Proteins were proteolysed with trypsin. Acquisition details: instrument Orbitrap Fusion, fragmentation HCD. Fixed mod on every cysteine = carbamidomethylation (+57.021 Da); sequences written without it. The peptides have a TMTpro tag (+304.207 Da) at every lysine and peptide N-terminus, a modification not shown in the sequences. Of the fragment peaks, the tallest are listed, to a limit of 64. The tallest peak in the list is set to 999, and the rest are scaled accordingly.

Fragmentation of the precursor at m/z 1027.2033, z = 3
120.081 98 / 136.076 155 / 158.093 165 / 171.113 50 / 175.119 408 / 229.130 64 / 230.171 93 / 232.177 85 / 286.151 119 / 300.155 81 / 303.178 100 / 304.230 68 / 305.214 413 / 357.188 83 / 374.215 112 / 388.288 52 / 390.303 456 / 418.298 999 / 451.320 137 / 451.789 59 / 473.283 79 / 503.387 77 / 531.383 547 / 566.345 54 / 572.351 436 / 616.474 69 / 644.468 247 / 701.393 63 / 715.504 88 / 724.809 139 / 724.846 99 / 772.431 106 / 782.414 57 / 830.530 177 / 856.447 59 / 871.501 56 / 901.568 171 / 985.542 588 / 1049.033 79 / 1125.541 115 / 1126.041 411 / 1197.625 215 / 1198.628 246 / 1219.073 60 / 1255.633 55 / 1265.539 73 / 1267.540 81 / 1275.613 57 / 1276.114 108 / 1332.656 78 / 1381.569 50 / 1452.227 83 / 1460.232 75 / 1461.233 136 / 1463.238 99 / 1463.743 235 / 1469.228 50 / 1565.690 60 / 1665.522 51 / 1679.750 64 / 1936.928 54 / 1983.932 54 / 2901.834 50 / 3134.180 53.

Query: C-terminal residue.
Arginine, symbol R.

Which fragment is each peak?
y1+ 175.119, y3+ 303.178, y4+ 374.215, y5+ 473.283, y6+ 572.351, y7+ 701.393, y8+ 772.431, y9+ 871.501, y10+ 985.542, y12+ 1197.625, y17++ 856.447, y22++ 1125.541, b1+ 418.298, b2+ 531.383, b3+ 644.468, b4+ 715.504, b5+ 830.530, b6+ 901.568, y1-NH3+ 158.093, y2-NH3+ 229.130, y3-NH3+ 286.151, y4-NH3+ 357.188, y16-NH3++ 782.414, a1+ 390.303, a2+ 503.387, a3+ 616.474, internal VA 171.113, internal LAD 300.155, Imm-Y 136.076, tag ion 305.214, y12+ isotope 1198.628

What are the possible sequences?
LLLADAYSGCMAGVRPDNVAEVVAGAR (prob. 99%)

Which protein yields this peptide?
Kelch repeat and BTB domain containing 11 (Kbtbd11, D4A5J1), residues 192 to 218.

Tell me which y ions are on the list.
y1, y3, y4, y5, y6, y7, y8, y9, y10, y12, y17 and y22.